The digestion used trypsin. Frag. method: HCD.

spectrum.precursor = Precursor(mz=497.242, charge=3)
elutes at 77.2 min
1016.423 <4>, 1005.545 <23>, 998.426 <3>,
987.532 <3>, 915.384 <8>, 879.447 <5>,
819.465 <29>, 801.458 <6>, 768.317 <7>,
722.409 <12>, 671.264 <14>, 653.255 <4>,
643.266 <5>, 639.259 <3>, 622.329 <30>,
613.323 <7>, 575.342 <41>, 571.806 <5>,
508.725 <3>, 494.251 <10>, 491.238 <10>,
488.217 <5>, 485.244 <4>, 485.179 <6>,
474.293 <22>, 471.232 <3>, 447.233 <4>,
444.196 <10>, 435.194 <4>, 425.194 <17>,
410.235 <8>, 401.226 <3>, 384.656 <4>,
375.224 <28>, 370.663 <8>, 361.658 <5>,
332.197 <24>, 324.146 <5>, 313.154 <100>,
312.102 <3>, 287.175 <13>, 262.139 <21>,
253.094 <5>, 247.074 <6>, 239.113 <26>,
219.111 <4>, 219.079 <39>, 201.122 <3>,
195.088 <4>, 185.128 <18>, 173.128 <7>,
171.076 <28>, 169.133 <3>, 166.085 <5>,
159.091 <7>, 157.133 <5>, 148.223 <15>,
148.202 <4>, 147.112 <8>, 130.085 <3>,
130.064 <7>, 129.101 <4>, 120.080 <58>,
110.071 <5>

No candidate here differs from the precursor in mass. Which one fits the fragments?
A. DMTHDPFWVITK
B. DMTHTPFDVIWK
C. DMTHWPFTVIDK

C fits best. Matching the b and y ions to the spectrum gives 6 for A, 6 for B and 19 for C.

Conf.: near certain
Annotation: 120.08 [imm. F], 575.34 [y5+], 219.08 [a2+], 622.33 [y10++], 819.47 [y7+], 375.22 [y3+], 239.11 [internal-TH], 1005.55 [y8+], 474.29 [y4+], 262.14 [y2+], 425.19 [internal-THW], 671.26 [b5+], 722.41 [y6+], 491.24 [precursor-H2O+++], 410.24 [y7++], 915.38 [b7+], 147.11 [y1+], 613.32 [y10-H2O++], 768.32 [b6+], 173.13 [internal-TV-CO], 159.09 [imm. W], 801.46 [y7-H2O+], 247.07 [b2+], 485.18 [b4+], 324.15 [internal-HW], 643.27 [a5+], 571.81 [y9++], 110.07 [imm. H], 129.10 [y1-H2O+], 1016.42 [b8+], 384.66 [b6++], 653.26 [b5-H2O+], 998.43 [b8-H2O+], 130.09 [y1-NH3+], 201.12 [internal-TV], 987.53 [y8-H2O+], 508.73 [b8++], 401.23 [y7-H2O++]